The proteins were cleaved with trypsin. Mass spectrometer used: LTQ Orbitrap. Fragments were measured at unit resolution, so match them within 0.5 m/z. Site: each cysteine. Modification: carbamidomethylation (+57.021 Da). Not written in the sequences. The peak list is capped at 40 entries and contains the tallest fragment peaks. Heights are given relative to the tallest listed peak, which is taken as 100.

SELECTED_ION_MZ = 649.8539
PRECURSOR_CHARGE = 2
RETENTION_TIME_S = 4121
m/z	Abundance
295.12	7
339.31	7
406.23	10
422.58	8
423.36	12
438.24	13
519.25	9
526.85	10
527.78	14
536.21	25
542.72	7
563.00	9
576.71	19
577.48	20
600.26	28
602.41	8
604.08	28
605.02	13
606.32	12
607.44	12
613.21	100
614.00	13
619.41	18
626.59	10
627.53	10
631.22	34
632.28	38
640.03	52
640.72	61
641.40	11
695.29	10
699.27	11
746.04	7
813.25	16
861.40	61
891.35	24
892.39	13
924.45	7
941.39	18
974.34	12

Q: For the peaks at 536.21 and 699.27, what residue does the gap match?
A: Spacing 163.06 -> tyrosine (Y), residue mass 163.06.

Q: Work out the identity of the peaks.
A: 295.12: y2, 536.21: y4, 699.27: y5, 813.25: y6, 941.39: y7, 527.78: y8(2+), 600.26: b5, 406.23: y3-17, 519.25: y4-17, 924.45: y7-17, 640.72: p-18(2+)

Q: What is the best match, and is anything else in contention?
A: {"MLLQNYLQNR[+6.0201]": "secure, 99%"}

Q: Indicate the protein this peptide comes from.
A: Inositol 1,4,5-trisphosphate-gated calcium channel ITPR3 (Itpr3, P70227), residues 1689 to 1698.

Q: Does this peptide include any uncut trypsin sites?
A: Count: 0.